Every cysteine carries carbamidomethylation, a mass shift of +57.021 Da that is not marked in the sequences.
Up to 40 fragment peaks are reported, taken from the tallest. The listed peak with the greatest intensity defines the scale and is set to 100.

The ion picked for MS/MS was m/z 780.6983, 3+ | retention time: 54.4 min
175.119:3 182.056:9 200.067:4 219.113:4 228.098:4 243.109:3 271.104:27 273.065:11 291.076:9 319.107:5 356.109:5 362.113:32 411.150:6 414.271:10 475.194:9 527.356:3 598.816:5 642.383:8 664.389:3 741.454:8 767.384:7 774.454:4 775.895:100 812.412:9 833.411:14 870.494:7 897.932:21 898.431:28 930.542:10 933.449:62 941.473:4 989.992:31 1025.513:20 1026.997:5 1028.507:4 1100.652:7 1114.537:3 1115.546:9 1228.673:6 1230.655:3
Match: [Carbamyl]-SCALAEDPQELRDGFQHPAR
ID confidence: good
Modifications: carbamylation on the N-terminus
Chemical formula: C97H150N32O34S
Theoretical neutral mass: 2339.0713 Da
Precursor mass error: +0.8 ppm
Species: Homo sapiens
Precursor neutral mass: 2339.073 Da
Marked peaks: y1 175.119; b2-H2O 273.065; b2 291.076; b3 362.113; b4 475.194; y10^2 598.816; y13-NH3^2 767.384; y13^2 775.895; y7 812.412; y14^2 833.411; y15^2 897.932; y15^2 isotope 898.431; y16^2 933.449; y17^2 989.992; y18^2 1025.513

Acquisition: Source species: Homo sapiens. Sample details: strain: U2OS; treatment: untreated; time: 0 h; extract: His10-SUMO-2 conjugate purification (denaturing). Protein cleavage by trypsin. Tandem mass spectra were obtained by HCD.